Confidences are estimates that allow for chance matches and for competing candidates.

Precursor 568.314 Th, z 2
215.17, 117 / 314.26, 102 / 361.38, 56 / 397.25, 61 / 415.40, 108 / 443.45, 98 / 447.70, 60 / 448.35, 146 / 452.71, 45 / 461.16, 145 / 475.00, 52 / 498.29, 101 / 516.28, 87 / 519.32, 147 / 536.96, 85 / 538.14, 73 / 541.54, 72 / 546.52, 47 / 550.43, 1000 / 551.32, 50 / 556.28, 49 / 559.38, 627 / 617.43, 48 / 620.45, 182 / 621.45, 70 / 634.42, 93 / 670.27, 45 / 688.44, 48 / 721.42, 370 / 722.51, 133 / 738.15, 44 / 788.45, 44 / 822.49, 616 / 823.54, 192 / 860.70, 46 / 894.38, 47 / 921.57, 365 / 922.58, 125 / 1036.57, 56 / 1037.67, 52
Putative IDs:
1. VDVTTTASTIK	99%
Elemental formula: C48H86N12O19; Backbone bonds with an ion: 7 of 10; Measured neutral mass: 1134.613 Da
Annotation:
mz,ion
559.38,p-18^2+
822.49,y_8
721.42,y_7
921.57,y_9
823.54,y_8 iso1
620.45,y_6
519.32,y_5
448.35,y_4
722.51,y_7 iso1
922.58,y_9 iso1
215.17,b_2
415.40,b_4
314.26,b_3
498.29,b_5-18
516.28,b_5
621.45,y_6 iso1
397.25,b_4-18
1036.57,y_10
688.44,b_7
617.43,b_6
670.27,b_7-18

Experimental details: The study's record names Bathymodiolus thermophilus and Bathymodiolus azoricus. The sample: material: gill tissue. Peptides were generated by digestion with trypsin. The fragment scans are low resolution (about ±0.5 m/z).